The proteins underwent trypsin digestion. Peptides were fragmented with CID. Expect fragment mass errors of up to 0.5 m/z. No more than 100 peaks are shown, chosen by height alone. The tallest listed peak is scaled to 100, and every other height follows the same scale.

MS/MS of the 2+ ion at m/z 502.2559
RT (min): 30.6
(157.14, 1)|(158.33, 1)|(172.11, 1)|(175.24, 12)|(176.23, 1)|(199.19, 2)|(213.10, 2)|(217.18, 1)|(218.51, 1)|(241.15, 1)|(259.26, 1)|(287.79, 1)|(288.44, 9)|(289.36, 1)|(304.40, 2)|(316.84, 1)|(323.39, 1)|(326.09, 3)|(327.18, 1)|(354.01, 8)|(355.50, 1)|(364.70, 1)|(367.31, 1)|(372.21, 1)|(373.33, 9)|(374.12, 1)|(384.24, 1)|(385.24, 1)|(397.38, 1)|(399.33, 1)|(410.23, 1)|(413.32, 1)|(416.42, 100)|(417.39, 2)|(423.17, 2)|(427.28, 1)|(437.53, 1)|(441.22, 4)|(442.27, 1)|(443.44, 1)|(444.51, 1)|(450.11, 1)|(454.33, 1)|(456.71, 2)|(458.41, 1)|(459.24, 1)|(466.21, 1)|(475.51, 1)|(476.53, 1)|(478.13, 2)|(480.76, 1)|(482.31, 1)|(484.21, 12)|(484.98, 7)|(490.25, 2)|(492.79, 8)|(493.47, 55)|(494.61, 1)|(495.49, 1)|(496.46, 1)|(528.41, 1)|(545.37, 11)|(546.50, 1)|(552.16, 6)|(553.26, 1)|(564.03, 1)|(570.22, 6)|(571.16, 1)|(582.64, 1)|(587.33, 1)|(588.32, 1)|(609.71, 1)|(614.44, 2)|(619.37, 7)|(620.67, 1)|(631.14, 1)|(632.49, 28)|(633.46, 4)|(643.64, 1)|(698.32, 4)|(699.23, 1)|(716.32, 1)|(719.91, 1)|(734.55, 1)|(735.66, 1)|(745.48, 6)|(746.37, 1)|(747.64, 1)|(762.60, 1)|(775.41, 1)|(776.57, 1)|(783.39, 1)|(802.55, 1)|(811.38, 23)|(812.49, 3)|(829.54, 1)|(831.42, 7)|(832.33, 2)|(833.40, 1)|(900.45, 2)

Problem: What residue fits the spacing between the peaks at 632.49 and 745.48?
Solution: The step is 112.99; leucine or isoleucine (L/I) has residue mass 113.08 and matches it.

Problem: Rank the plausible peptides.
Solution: EEISEQIR (prob. 90%)

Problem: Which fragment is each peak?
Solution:
mz,ion
175.24,y1
288.44,y2
416.42,y3
545.37,y4
632.49,y5
745.48,y6
373.33,y6^2+
441.22,b4-18
570.22,b5-18
698.32,b6-18
811.38,b7-18
493.47,precursor-18^2+
417.39,y3 iso1
442.27,b4-18 iso1
546.50,y4 iso1
571.16,b5-18 iso1
633.46,y5 iso1
699.23,b6-18 iso1
746.37,y6 iso1